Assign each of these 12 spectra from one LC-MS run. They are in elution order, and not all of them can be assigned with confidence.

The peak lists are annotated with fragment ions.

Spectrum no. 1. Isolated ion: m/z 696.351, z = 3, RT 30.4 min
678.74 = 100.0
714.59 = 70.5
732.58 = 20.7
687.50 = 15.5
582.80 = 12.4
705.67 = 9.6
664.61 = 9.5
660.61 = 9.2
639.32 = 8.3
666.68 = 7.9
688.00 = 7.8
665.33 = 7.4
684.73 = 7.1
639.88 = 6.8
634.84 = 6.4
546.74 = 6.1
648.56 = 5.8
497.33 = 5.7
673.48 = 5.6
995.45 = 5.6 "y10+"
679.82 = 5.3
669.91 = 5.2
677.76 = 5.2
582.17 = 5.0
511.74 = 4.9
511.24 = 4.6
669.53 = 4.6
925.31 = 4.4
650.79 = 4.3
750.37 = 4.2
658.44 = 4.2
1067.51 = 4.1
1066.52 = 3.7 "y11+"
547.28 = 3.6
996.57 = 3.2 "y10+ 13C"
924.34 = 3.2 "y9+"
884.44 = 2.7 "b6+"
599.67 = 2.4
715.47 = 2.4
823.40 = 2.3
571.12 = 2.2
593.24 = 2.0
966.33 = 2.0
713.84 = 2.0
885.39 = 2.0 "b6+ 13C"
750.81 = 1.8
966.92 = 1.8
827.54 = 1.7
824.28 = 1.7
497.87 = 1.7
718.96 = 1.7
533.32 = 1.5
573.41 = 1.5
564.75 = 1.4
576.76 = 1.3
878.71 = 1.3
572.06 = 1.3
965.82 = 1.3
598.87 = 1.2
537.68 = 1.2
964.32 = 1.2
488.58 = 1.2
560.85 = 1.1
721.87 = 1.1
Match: [TMTpro]-HEQGAGHAATGYAQATGR
Probability correct: 0.90

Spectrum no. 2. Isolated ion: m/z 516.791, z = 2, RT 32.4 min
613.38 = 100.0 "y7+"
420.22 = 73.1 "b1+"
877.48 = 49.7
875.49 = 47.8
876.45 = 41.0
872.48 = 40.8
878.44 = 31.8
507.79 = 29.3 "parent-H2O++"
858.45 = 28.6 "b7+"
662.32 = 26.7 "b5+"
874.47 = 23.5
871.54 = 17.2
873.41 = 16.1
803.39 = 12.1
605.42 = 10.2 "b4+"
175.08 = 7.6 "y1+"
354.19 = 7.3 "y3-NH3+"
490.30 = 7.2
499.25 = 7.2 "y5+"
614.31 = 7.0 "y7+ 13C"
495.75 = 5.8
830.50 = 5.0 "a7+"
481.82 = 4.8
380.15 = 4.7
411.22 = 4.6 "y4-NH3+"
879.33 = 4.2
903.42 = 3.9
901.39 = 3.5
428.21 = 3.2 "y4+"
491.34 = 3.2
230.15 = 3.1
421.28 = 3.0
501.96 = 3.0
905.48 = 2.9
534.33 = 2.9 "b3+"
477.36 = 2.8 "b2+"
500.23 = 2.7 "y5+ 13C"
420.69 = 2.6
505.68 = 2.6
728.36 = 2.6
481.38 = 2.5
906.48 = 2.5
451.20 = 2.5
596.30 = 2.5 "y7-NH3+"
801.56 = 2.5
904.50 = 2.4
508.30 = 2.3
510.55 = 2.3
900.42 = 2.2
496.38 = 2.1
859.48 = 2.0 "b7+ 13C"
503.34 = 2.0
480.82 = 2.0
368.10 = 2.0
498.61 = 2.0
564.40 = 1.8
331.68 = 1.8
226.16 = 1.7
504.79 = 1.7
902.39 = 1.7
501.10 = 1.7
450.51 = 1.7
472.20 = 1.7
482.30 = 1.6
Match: [TMTpro]-DGGAGPVR
Probability correct: 0.99

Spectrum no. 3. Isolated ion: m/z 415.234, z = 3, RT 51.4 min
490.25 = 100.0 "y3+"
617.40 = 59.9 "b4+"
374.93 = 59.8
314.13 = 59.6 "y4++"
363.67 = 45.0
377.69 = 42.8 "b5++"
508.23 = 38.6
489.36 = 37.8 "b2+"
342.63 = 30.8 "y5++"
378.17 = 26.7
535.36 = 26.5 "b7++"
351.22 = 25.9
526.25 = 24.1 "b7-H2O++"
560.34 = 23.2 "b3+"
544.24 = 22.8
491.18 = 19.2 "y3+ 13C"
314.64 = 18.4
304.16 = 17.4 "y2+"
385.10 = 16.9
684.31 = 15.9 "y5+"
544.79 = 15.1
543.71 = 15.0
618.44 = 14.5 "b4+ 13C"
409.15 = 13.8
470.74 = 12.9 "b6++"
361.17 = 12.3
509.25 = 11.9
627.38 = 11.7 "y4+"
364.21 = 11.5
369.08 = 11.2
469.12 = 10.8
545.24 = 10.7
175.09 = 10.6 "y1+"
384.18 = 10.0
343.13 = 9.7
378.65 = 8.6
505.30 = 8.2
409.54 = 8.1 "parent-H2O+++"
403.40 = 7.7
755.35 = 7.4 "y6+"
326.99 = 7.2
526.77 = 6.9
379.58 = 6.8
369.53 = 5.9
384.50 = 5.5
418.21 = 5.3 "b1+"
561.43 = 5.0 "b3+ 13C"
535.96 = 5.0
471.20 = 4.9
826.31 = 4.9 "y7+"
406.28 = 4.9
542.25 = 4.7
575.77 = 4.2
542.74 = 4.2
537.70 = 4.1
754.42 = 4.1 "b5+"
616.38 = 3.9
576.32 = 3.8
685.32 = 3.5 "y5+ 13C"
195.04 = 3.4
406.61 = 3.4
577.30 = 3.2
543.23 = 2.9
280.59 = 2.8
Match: [TMTpro]-LAAGHWER
Probability correct: 0.99

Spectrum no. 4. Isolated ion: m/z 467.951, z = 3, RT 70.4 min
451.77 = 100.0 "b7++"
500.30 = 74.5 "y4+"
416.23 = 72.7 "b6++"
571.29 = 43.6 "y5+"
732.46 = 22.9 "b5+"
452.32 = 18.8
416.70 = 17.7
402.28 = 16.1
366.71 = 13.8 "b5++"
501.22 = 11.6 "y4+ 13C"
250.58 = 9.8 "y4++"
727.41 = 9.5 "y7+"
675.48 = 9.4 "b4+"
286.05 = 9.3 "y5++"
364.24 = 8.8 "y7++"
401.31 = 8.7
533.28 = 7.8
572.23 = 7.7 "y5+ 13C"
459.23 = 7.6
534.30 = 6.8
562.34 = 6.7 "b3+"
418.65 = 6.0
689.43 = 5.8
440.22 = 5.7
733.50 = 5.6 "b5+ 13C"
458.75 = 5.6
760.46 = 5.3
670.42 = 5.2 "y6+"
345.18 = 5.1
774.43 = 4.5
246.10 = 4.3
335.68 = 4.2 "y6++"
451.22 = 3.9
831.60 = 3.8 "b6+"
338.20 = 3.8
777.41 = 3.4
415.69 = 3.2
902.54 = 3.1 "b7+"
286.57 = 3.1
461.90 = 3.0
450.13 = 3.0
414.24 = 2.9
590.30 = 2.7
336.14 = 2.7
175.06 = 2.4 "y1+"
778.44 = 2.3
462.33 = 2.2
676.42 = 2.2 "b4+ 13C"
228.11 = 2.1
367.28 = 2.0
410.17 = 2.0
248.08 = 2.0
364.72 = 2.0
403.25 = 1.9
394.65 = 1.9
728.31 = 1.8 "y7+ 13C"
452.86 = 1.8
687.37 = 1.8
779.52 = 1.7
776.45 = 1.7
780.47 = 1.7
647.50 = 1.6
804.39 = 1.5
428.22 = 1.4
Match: [TMTpro]-LSGLGVAPEVR
Probability correct: 0.99

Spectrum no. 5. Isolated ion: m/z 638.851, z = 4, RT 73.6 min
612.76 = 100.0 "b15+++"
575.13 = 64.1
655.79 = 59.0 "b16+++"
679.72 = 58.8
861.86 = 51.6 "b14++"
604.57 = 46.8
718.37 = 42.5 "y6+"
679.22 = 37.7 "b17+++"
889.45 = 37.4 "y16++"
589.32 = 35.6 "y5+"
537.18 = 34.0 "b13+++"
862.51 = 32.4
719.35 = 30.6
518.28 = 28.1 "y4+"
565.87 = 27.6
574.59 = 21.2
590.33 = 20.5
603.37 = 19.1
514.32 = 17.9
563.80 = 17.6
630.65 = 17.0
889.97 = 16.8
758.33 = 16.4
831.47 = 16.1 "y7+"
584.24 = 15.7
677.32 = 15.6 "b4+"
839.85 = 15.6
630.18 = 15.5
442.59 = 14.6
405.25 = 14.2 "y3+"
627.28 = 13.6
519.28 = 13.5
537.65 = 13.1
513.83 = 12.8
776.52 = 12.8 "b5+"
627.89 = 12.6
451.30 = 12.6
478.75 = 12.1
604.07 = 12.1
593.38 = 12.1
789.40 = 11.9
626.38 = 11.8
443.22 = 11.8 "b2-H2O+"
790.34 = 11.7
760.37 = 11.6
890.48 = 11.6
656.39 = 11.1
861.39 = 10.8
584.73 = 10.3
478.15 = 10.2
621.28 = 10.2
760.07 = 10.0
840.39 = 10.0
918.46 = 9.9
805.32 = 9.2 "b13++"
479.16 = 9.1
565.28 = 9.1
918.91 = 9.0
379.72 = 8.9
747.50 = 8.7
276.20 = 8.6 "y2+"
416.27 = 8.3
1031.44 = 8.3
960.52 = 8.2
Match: [TMTpro]-VGDTVVYPHHGAALIEAIETR
Probability correct: 0.99

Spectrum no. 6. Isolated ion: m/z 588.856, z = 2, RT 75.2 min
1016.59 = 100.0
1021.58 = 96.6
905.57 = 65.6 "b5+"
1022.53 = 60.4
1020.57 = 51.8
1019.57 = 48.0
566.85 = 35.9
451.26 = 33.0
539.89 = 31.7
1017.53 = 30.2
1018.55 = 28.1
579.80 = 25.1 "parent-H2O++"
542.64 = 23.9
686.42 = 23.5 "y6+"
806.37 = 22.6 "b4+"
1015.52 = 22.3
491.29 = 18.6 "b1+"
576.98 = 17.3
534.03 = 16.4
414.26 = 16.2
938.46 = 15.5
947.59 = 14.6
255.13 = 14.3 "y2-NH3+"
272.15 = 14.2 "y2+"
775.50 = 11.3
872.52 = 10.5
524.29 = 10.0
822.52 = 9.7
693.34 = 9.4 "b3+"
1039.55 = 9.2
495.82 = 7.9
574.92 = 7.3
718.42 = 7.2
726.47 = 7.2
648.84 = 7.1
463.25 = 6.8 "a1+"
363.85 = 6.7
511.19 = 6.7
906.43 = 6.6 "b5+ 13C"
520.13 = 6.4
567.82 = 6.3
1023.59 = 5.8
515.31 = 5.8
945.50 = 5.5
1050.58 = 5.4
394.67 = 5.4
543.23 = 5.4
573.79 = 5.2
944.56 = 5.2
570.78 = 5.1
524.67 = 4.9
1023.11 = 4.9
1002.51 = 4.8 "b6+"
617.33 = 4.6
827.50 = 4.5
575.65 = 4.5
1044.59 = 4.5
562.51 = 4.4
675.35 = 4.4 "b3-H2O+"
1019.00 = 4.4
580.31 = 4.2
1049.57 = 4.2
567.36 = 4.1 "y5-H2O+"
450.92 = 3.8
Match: [TMTpro]-WTTLVPR
Probability correct: 0.98

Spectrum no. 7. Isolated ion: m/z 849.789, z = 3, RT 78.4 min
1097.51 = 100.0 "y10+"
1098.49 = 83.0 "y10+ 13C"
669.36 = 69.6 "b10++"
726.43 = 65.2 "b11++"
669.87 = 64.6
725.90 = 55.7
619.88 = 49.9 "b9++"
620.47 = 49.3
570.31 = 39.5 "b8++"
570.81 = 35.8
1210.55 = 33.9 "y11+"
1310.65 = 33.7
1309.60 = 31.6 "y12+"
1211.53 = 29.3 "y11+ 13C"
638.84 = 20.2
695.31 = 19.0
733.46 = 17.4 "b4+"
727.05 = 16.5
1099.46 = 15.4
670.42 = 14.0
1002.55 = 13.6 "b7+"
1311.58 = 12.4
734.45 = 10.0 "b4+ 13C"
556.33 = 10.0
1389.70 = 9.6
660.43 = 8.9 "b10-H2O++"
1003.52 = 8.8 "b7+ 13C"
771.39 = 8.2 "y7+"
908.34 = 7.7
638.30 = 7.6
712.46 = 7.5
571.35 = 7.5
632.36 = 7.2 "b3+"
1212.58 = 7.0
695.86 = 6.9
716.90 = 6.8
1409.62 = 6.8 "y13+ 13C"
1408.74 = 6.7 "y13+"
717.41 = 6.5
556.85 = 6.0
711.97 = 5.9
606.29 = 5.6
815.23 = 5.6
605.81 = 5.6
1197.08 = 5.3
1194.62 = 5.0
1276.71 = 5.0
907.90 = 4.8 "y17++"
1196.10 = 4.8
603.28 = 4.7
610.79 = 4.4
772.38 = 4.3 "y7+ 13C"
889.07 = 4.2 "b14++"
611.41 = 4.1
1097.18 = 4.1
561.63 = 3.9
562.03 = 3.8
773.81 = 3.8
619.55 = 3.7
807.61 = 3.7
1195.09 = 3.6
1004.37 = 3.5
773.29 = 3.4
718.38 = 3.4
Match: [TMTpro]-TLLTPGDHVVIPNDAYGGTFR
Probability correct: 0.90

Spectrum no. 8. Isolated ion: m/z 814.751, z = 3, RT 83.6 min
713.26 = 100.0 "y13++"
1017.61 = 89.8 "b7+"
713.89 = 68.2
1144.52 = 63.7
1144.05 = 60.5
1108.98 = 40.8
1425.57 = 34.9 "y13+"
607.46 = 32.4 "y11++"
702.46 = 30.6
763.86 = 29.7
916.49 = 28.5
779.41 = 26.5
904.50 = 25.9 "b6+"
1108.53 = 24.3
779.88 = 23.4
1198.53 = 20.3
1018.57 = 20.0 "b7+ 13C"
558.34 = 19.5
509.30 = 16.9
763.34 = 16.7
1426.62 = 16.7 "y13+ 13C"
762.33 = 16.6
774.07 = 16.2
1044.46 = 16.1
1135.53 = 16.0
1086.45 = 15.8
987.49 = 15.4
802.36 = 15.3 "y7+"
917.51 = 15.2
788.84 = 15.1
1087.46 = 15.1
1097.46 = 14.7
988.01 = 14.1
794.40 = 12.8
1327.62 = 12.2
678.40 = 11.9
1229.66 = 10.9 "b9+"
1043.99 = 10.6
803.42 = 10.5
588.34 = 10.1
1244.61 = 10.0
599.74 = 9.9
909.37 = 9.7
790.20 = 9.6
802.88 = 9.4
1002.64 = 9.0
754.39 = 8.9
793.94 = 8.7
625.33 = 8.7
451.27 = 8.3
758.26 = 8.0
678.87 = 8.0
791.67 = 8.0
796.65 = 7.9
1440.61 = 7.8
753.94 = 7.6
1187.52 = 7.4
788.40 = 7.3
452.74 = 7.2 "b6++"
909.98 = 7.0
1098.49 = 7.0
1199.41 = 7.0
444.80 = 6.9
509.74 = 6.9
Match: [TMTpro]-WSVIGGIPDPGEQPAEC[Carbamidomethyl]AVR
Probability correct: 0.90

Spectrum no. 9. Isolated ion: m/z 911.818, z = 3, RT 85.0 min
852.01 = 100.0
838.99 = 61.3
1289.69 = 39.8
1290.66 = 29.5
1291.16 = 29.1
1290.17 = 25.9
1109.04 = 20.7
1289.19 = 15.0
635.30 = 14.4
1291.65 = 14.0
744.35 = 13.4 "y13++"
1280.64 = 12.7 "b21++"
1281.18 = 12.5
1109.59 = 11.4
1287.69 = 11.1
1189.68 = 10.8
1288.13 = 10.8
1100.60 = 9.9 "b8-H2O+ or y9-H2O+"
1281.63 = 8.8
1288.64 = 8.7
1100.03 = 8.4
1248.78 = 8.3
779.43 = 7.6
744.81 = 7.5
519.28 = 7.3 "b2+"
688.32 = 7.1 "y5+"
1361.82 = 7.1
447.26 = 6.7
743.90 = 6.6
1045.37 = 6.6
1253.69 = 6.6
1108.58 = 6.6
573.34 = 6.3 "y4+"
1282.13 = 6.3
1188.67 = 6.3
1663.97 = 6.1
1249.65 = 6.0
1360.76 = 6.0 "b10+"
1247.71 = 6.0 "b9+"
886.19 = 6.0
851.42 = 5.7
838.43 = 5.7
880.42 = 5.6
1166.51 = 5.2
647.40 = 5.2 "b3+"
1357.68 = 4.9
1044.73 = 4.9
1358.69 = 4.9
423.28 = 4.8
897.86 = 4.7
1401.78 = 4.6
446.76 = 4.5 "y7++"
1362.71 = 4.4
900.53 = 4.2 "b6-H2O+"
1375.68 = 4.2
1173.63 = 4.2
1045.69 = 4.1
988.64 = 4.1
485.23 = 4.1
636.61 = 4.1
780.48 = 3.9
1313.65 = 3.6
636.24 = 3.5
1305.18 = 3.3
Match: [TMTpro]-VDQLGTSLELPTGPEGFDEIRR
Probability correct: 0.90

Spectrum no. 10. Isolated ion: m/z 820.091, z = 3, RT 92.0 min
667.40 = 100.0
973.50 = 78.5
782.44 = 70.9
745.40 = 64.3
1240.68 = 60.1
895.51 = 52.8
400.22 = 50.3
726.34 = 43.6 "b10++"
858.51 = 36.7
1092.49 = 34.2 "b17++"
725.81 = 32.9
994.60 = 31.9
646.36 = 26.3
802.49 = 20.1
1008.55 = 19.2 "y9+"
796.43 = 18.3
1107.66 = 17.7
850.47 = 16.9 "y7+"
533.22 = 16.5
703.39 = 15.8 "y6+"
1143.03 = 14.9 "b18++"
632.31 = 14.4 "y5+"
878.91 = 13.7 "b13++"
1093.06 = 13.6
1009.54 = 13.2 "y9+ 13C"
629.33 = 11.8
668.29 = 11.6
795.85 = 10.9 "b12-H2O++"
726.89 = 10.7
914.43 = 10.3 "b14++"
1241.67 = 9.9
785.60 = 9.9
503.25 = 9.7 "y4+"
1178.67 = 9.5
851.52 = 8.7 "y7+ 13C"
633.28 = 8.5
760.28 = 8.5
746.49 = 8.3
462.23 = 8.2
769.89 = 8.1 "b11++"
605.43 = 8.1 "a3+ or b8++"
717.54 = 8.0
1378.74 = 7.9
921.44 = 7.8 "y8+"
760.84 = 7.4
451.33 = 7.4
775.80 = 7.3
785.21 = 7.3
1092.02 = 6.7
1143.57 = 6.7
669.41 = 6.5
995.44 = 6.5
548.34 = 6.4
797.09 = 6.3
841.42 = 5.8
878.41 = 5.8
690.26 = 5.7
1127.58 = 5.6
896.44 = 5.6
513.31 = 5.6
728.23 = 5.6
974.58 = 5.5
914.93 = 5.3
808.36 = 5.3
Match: [TMTpro]-NTINTM[Oxidation]VDQLSAFAEQVTR
Probability correct: 0.45
Other candidates: [TMTpro]-NTLNTM[Oxidation]VDQLSAFAEQVTR (0.45)

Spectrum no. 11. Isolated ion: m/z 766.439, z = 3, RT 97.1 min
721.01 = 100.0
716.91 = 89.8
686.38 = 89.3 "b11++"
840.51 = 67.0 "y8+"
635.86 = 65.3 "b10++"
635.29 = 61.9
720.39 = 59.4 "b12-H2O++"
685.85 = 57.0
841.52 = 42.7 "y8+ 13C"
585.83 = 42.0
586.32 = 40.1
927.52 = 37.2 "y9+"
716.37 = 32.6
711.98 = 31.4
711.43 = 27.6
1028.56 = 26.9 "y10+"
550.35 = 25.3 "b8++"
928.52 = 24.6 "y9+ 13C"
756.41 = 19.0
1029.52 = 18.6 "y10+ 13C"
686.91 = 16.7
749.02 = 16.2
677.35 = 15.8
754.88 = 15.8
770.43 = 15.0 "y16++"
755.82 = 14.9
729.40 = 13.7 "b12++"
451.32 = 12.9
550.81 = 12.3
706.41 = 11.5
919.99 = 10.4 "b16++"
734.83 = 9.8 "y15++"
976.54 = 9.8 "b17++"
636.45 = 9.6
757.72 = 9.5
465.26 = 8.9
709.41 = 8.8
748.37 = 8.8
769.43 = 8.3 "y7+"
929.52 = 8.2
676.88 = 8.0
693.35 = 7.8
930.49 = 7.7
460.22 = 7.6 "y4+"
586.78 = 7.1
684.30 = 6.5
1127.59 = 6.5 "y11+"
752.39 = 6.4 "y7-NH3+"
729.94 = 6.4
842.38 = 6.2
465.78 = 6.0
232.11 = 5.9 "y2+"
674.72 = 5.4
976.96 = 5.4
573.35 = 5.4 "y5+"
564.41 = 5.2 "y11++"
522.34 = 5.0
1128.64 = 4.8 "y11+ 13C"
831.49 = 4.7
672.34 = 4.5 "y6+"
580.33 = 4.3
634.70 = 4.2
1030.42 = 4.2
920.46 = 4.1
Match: [TMTpro]-ELDPAVLGAVTSAPVILDGR
Probability correct: 0.90

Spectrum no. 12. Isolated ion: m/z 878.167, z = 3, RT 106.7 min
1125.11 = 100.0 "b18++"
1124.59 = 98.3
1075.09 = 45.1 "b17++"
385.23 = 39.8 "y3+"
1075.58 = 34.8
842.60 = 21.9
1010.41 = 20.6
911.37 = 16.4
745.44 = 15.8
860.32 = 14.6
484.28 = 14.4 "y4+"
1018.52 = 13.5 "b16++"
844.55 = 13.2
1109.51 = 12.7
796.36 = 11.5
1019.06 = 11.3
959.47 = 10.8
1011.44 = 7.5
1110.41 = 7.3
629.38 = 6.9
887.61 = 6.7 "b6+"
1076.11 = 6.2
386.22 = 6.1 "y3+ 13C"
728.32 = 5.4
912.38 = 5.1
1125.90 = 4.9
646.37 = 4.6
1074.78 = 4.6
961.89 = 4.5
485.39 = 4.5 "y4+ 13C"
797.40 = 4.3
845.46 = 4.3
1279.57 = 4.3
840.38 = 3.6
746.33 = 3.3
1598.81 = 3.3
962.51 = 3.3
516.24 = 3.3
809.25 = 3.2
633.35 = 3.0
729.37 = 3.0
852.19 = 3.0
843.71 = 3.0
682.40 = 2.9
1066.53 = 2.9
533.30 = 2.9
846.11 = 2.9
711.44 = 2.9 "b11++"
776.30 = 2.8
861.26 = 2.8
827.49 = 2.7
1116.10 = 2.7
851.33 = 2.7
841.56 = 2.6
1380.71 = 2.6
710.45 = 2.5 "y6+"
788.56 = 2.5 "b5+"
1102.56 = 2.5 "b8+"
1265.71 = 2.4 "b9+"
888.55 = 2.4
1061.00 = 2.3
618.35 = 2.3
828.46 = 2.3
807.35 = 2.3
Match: [TMTpro]-SVLALVTNYGVEQDELLVPLR
Probability correct: 0.90

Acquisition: Source organism: Streptomyces formicae. Recorded for this sample: material: whole-cell biomass; medium: SFM agar; time: 5 days growth. The peptides come from proteins digested with trypsin. Which instrument and fragmentation? Orbitrap Eclipse and CID. MS2 resolution: low (0.5 m/z tolerance).